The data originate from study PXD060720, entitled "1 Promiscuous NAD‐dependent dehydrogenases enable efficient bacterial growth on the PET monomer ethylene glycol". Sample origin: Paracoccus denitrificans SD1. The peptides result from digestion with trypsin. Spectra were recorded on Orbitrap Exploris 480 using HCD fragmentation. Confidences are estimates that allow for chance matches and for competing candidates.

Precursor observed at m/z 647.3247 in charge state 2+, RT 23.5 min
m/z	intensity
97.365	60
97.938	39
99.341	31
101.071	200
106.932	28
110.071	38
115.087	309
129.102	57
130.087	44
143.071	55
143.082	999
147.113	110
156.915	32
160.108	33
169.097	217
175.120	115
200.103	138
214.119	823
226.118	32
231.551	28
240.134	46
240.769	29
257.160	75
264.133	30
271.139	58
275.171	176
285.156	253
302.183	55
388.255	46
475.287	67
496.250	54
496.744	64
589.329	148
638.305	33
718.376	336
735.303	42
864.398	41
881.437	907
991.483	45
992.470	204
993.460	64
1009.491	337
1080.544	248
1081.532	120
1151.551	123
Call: AAAAQYENSLGAK
Est. probability: 99%
Elemental formula: C55H88N16O20
Mass error: -1.0 ppm
Explained intensity: 82%
Protein match: methylmalonyl-CoA epimerase (Pden_2178, A1B426)
Protein positions: 17-29
Organism: Paracoccus denitrificans
Precursor neutral mass: 1292.635 Da
Order not shown by the fragments: G11-A12
Explained peaks:
| m/z | ion |
|---|---|
| 147.113 | y(1) +K |
| 275.171 | y(3) +GA |
| 388.255 | y(4) +L |
| 475.287 | y(5) +S |
| 589.329 | y(6) +N |
| 718.376 | y(7) +E |
| 881.437 | y(8) +Y |
| 1009.491 | y(9) +Q |
| 1080.544 | y(10) +A |
| 143.082 | b(2) +AA |
| 214.119 | b(3) +A |
| 285.156 | b(4) +A |
| 129.102 | y(1)-H2O |
| 130.087 | y(1)-NH3 |
| 257.160 | y(3)-H2O |
| 864.398 | y(8)-NH3 |
| 991.483 | y(9)-H2O |
| 992.470 | y(9)-NH3 |
| 496.250 | y(9)-H2O++ |
| 496.744 | y(9)-NH3++ |
| 115.087 | a(2) |
| 200.103 | AQ internal |
| 271.139 | AAQ internal |
| 101.071 | Imm-Q |